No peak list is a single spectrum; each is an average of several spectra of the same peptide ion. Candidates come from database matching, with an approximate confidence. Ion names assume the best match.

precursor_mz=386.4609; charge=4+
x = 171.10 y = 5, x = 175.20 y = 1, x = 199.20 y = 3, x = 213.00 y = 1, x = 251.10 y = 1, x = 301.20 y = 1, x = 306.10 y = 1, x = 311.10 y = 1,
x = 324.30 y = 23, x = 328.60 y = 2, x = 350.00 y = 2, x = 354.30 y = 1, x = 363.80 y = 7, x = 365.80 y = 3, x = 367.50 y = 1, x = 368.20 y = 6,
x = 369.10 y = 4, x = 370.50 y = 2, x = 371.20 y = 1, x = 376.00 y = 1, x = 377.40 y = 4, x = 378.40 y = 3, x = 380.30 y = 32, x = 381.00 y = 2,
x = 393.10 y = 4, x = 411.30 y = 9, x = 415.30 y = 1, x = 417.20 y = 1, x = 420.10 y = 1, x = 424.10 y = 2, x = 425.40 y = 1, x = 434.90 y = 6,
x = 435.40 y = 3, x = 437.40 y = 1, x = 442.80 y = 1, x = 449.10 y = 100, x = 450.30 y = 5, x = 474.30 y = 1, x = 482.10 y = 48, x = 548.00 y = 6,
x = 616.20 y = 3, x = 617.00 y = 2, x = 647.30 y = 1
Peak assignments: 435.40 = y3 +FIR, 324.30 = y5²⁺ +PD, 548.00 = y8²⁺ +FYH, 616.20 = y9²⁺ +H, 411.30 = y9³⁺, 482.10 = y11³⁺ +VI, 199.20 = b2 +VV, 380.30 = b6²⁺, 171.10 = a2
First choice: VVIHFYHPDFIR, high, 99%
Elemental formula: C76H107N19O16
Theoretical neutral mass: 1541.8143 Da
Share of listed intensity explained: 43%
Cleavages seen: 7 of 11
Residues whose order the peaks leave open: F5-Y6, P8-D9, F10-R12

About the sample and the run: The sample originates from Schizosaccharomyces pombe. The technique used to fragment the peptides was CID. Expect fragment mass errors of up to 0.5 m/z.